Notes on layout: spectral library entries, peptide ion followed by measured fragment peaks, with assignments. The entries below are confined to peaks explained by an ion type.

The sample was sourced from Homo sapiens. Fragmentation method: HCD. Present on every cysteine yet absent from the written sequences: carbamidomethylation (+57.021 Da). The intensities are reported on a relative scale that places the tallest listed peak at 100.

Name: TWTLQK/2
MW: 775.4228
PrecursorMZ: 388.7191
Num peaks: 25
129.102 13 y1-H2O
130.086 6 y1-NH3
147.113 10 y1
159.092 9 imm(W)
187.144 12 int(TL-CO)
215.139 11 int(TL)
236.150 2 y4-H2O++
242.150 5 int(LQ)
257.161 20 y2-H2O
258.145 33 y2-NH3
260.140 76 a2
270.122 4 b2-H2O
275.171 26 y2
288.134 26 b2
329.682 7 y5-NH3++
338.193 2 y5++
343.198 7 int(TLQ)
371.172 2 b3-H2O
379.714 2 p-H2O++
471.292 4 y4-H2O
472.277 3 y4-NH3
484.256 2 b4-H2O
489.303 100 y4
657.377 3 y5-H2O
675.382 23 y5
Chance of being right: 0.90

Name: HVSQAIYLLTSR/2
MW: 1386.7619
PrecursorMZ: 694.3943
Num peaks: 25
110.072 36 imm(H)
136.077 7 imm(Y)
175.120 6 y1
187.145 23 int(LT-CO)
209.141 76 a2
215.140 9 int(LT)
216.099 2 int(SQ)
237.136 67 b2
306.158 3 b3-H2O
324.172 2 b3
363.204 4 y3
452.229 2 b4
476.286 2 y4
523.267 7 b5
589.372 5 y5
636.356 2 b6
685.387 8 p-H2O++
685.880 7 p-NH3++
735.403 3 y6-NH3
752.435 11 y6
865.524 12 y7
936.556 12 y8
1064.621 12 y9
1151.649 100 y10
1250.714 19 y11
Chance of being right: 0.99

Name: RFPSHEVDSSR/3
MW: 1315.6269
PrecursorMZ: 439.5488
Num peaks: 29
110.071 86 imm(H)
120.081 3 imm(F)
157.108 3 y1-H2O
158.092 8 y1-NH3
175.118 18 y1
225.096 9 int(SH)
245.125 4 y2-NH3
262.150 4 y2
313.163 66 b5++
332.155 4 y3-NH3
349.182 57 y3
354.140 3 int(SHE)
368.679 9 b6-H2O++
377.684 75 b6++
415.192 13 y7++
427.218 5 b7++
433.547 21 p-H2O+++
446.195 3 y4-H2O
460.265 18 a4
464.209 75 y4
470.249 30 b4-H2O
484.733 12 b8++
488.261 100 b4
563.277 89 y5
597.326 12 a5
625.318 34 b5
674.309 15 y6-H2O
692.318 88 y6
754.361 3 b6
Chance of being right: 0.99

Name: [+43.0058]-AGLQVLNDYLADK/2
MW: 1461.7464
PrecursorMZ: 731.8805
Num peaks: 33
101.072 17 imm(Q)
115.050 20 b1
129.103 11 y1-H2O
130.086 7 y1-NH3
136.076 26 imm(Y)
143.118 13 int(GL-CO)
147.113 22 y1
171.113 25 int(GL)
172.072 42 b2
200.138 7 int(QV-CO)
228.134 9 int(QV)
242.149 39 int(LQ)
249.160 10 int(YL-CO)
257.160 69 a3
262.140 22 y2
277.155 8 int(YL)
279.097 9 int(DY)
285.155 93 b3
299.171 29 int(GLQ)
333.176 38 y3
393.141 10 int(NDY)
413.213 26 b4
446.261 26 y4
506.227 6 int(LNDY)
512.282 23 b5
580.798 10 y10-H2O++
609.322 32 y5
724.347 22 y6
838.396 55 y7
951.478 100 y8
1050.544 70 y9
1161.569 32 y10-NH3
1178.591 27 y10
Chance of being right: 0.99